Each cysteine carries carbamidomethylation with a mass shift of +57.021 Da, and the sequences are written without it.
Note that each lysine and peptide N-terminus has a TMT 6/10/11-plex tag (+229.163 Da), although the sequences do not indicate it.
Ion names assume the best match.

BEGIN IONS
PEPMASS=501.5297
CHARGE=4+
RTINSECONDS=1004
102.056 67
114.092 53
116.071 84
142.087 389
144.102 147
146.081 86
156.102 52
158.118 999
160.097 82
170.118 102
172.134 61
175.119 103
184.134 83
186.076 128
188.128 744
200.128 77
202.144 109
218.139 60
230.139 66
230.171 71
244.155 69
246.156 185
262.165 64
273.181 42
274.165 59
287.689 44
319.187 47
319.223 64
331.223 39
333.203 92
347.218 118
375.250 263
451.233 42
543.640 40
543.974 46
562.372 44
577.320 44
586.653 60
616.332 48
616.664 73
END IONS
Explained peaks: 102.056 (immonium E) | 175.119 (y1) | 230.171 (cleaved tag) | 246.156 (y2) | 331.223 (a1) | 451.233 (b5^2+) | 543.640 (b9^3+) | 543.974 (b9^3+ M+1) | 586.653 (b10^3+)
Proposed sequence: EREQELQKEEAR (0.90)
Formula: C78[13C]8H145N23[15N]2O29
Precursor mass error: +2.4 ppm
Bonds covered: 4 of 11
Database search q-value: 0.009
Protein match: Spectrin alpha chain, erythrocytic 1 (Spta1, P08032)
Position in protein: 2136-2147
Order not shown by the fragments: E1-E5, L6-E9

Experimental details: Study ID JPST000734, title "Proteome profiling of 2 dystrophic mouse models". The sample was prepared from Mus musculus. Experimental condition: strain: C57BL/6 background; material: tibialis anterior muscle; health: mixed: healthy and Duchenne muscular dystrophy models; time: 16 weeks of age; multiplexed genotypes: wild type, mdx, mdx52 (3 mice each); fraction: IEF fraction 57. Cleaved with trypsin. The instrument in this experiment was Q Exactive; ions were fragmented by HCD.